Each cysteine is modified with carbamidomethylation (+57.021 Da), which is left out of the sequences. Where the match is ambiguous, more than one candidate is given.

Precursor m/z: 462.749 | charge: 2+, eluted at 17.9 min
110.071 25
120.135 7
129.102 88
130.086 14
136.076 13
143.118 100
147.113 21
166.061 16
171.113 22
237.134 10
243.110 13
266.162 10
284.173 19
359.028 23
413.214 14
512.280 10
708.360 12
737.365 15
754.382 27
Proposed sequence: GINQVEHK, probability 99%
Molecular formula: C39H65N13O13 | Intensity explained: 82% | Backbone bonds with an ion: 5 of 7 | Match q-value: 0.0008 | Stretches of unproven order: G1-I2, N3-Q4
Fragment assignments: 110.071: imm. H, 129.102: y(1)-H2O, 130.086: y(1)-NH3, 143.118: a(2), 147.113: y(1), 171.113: b(2), 243.110: int. NQ, 266.162: y(2)-H2O, 284.173: y(2), 413.214: b(4), 512.280: b(5), 737.365: y(6)-NH3, 754.382: y(6)

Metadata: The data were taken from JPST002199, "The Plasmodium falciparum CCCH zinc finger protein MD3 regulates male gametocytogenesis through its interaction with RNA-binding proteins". The proteins were cleaved with trypsin. Peptide fragmentation: HCD.